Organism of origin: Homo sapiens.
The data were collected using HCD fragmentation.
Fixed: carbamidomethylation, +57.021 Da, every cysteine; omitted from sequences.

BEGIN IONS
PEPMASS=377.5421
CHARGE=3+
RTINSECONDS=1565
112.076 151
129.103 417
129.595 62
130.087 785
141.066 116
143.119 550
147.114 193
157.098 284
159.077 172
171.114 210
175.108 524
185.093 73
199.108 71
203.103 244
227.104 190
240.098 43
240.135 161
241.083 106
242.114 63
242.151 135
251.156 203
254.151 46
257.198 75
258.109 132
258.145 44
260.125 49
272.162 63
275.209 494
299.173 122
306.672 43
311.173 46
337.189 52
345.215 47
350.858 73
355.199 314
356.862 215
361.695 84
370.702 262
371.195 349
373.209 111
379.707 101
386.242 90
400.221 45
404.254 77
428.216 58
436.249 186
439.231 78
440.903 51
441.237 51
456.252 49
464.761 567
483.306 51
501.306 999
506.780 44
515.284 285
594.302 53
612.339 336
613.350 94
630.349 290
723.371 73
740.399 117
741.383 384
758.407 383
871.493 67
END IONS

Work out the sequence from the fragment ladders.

The precursor m/z of 377.5421 at charge 3+ translates to a neutral mass of 1129.604 Da.

y series, C-terminal residue first, counted from water plus a proton (19.018):
y1 147.114: +128.096 = K
y2 275.209: +128.095 = K
y3 404.254: +129.045 = E
y4 501.306: +97.052 = P
y5 630.349: +129.043 = E
y6 758.407: +128.058 = Q
y7 871.493: +113.086 = L/I
Last y -> MH+ (whole peptide): 259.12 = a gap consistent with C(+57.02) + V, or K + M, or M + Q

Series: b; read from: N-terminus; start: a proton (1.007):
b2 203.103: +202.096 = a gap consistent with A + M, or T + T
b3 260.125: +57.022 = G
b4 373.209: +113.084 = L/I

Putting the steps together: {202.096}GLQEPEKK. This is not a full sequence. L is written for L/I.

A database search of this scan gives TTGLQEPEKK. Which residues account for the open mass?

202.096: TT, 202.095 by calculation
Calculated mass 1129.598 Da; observed 1129.604 Da.

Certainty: secure
Peak labels: 501.306 -> y4, 130.087 -> y1-NH3, 464.761 -> y8++, 143.119 -> GL-CO internal, 175.108 -> a2, 275.209 -> y2, 129.103 -> y1-H2O, 741.383 -> y6-NH3, 758.407 -> y6, 371.195 -> y6-NH3++, 612.339 -> y5-H2O, 355.199 -> b4-H2O, 630.349 -> y5, 515.284 -> y9++, 370.702 -> y6-H2O++, 203.103 -> b2, 171.114 -> GL internal, 251.156 -> y4++, 147.114 -> y1, 227.104 -> EP internal, 436.249 -> y7++, 159.077 -> TG internal, 240.135 -> EK-H2O internal, 242.151 -> y4-H2O++, 258.109 -> QE internal, 299.173 -> GLQ internal, 740.399 -> y6-H2O, 141.066 -> TG-H2O internal, 373.209 -> b4, 379.707 -> y6++, 386.242 -> y3-H2O, 404.254 -> y3, 257.198 -> y2-H2O, 185.093 -> b2-H2O, 199.108 -> EP-CO internal, 871.493 -> y7, 242.114 -> b3-H2O, 272.162 -> TGL internal, 129.595 -> y2-NH3++, 428.216 -> GLQE internal, 260.125 -> b3, 456.252 -> y8-NH3++, 345.215 -> a4, 254.151 -> TGL-H2O internal, 400.221 -> TGLQ internal, 258.145 -> EK internal, 240.098 -> QE-H2O internal, 306.672 -> y5-H2O++